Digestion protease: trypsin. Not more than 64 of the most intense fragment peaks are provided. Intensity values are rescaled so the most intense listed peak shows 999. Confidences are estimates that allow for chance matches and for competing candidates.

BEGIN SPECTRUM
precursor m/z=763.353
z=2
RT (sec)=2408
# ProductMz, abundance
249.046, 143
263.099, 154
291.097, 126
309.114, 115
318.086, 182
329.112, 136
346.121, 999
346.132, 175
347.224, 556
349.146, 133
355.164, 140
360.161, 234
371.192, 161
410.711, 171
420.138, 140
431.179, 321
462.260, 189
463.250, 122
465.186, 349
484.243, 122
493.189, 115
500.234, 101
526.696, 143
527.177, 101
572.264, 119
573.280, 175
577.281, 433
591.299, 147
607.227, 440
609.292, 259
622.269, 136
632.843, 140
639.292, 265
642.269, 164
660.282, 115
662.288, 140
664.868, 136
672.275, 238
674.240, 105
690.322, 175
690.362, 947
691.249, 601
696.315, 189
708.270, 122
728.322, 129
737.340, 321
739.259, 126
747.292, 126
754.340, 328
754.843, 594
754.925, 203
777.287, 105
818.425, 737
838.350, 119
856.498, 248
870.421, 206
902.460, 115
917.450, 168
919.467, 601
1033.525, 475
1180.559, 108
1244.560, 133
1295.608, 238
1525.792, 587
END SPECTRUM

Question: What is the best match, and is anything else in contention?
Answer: TEDFNTQLN[Deamidated]DSLK (almost certain, 98%)

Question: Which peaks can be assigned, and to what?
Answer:
  347.22 y(3)
  462.26 y(4)
  577.28 y(5)
  690.36 y(6)
  818.43 y(7)
  919.47 y(8)
  1033.53 y(9)
  1180.56 y(10)
  1295.61 y(11)
  346.12 b(3)
  493.19 b(4)
  607.23 b(5)
  708.27 b(6)
  902.46 y(8)-NH3
  639.29 y(11)-H2O++
  691.25 b(6)-NH3
  754.34 prec-H2O++
  754.84 prec-NH3++
  263.10 DF internal

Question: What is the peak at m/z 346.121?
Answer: That's b(3) at m/z 346.121, in other words the first 3 residues (TED), charge 1+.

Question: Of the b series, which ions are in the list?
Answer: b3, b4, b5 and b6.

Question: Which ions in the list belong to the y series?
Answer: y3, y4, y5, y6, y7, y8, y9, y10 and y11.

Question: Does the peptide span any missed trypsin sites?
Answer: Missed sites: 0.